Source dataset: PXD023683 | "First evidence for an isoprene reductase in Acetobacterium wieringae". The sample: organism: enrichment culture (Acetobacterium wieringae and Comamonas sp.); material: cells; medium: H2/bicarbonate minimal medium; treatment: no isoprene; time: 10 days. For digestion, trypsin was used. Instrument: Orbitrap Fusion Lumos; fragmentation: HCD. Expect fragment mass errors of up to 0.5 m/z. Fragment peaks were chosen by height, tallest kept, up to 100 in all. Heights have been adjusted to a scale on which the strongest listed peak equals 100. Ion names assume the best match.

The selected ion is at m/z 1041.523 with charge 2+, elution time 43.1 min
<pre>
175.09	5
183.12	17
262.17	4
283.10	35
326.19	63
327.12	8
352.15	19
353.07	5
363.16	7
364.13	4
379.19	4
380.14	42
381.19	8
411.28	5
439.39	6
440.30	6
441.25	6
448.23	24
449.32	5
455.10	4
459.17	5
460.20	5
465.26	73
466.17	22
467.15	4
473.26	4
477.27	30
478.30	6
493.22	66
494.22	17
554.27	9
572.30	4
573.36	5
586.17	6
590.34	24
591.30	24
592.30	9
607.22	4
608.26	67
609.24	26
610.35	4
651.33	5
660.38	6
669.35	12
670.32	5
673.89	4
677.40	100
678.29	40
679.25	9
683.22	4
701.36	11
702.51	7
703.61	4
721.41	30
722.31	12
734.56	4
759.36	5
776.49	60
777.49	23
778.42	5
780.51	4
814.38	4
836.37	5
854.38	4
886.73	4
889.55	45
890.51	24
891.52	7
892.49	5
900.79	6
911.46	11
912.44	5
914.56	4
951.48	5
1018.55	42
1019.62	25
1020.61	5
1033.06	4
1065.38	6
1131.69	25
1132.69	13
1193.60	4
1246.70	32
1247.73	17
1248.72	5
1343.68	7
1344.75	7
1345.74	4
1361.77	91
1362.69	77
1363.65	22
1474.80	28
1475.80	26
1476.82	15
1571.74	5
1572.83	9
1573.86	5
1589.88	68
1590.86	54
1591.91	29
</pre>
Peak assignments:
175.09	y1 +R
262.17	y2 +S
477.27	y4 +NT
677.40	y6 +SL
776.49	y7 +V
889.55	y8 +I
1018.55	y9 +E
1131.69	y10 +L
1246.70	y11 +D
1361.77	y12 +D
1474.80	y13 +I
1589.88	y14 +D
283.10	b3 +[Gln->pyro-Glu]-QGN
380.14	b4 +P
493.22	b5 +I
608.26	b6 +D
721.41	b7 +I
836.37	b8 +D
951.48	b9 +D
1193.60	b11 +LE
459.17	y4-H2O
572.30	y5-H2O
573.36	y5-NH3
660.38	y6-NH3
759.36	y7-NH3
1343.68	y12-H2O
1571.74	y14-H2O
1572.83	y14-NH3
591.30	b6-NH3
352.15	a4
465.26	a5
590.34	y5 or b6-H2O
381.19	b4 M+1
478.30	y4 M+1
494.22	b5 M+1
592.30	b6-NH3 M+1
609.24	b6 M+1
678.29	y6 M+1
722.31	b7 M+1
777.49	y7 M+1
890.51	y8 M+1
1019.62	y9 M+1
1132.69	y10 M+1
1247.73	y11 M+1
1362.69	y12 M+1
1475.80	y13 M+1
1573.86	y14-NH3 M+1
1590.86	y14 M+1
Proposed sequence: [Gln->pyro-Glu]-QGNPIDIDDLEIVSLNTSR
Probability: 0.99
Modifications: cyclisation to pyroglutamate on the N-terminus; Elemental formula: C88H144N24O34; Monoisotopic mass: 2081.0277 Da; Bonds covered: 14 of 18; Neutral mass: 2081.031 Da; Residues the ladder does not order: Q1-N3, S14-L15, N16-T17